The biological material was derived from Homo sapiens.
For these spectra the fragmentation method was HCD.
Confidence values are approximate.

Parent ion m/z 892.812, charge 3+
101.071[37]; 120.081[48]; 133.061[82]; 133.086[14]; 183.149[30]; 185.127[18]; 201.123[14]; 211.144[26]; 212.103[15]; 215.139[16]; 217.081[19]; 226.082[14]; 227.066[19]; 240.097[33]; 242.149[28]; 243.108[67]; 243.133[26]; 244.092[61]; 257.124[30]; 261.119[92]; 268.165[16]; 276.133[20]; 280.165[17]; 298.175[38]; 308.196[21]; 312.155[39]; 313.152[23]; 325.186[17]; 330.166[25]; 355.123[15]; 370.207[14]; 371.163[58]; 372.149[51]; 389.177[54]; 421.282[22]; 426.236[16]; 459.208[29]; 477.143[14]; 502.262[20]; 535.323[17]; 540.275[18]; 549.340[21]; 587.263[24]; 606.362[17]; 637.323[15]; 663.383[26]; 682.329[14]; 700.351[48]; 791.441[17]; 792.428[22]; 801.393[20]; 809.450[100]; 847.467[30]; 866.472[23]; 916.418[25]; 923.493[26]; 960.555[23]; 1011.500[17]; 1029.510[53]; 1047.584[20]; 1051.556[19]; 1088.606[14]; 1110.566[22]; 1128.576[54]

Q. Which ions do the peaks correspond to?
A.
133.061: y1
261.119: y2
389.177: y3
502.262: y4
809.450: y7
866.472: y8
923.493: y9
1051.556: y11
217.081: b2
330.166: b3
459.208: b4
587.263: b5
700.351: b6
801.393: b7
916.418: b8
1029.510: b9
1128.576: b10
243.108: y2-H2O
244.092: y2-NH3
372.149: y3-NH3
792.428: y7-NH3
312.155: b3-H2O
1011.500: b9-H2O
1110.566: b10-H2O
183.149: PL-CO internal
201.123: LS internal
211.144: PL internal
212.103: GGP internal
215.139: TL internal
242.149: QL internal
243.133: LE internal
257.124: QQ internal
280.165: LSP-H2O internal
298.175: LSP internal
308.196: PPL internal
370.207: IQQ internal
421.282: PPLI internal
426.236: PLSGA internal
549.340: PPLIQ internal
101.071: imm. Q

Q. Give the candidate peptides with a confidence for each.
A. DTLEQLTDLVLSPLSGAGGPPLIQQN
How sure: 99%

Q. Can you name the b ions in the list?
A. b2, b3, b4, b5, b6, b7, b8, b9 and b10.

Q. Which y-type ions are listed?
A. y1, y2, y3, y4, y7, y8, y9 and y11.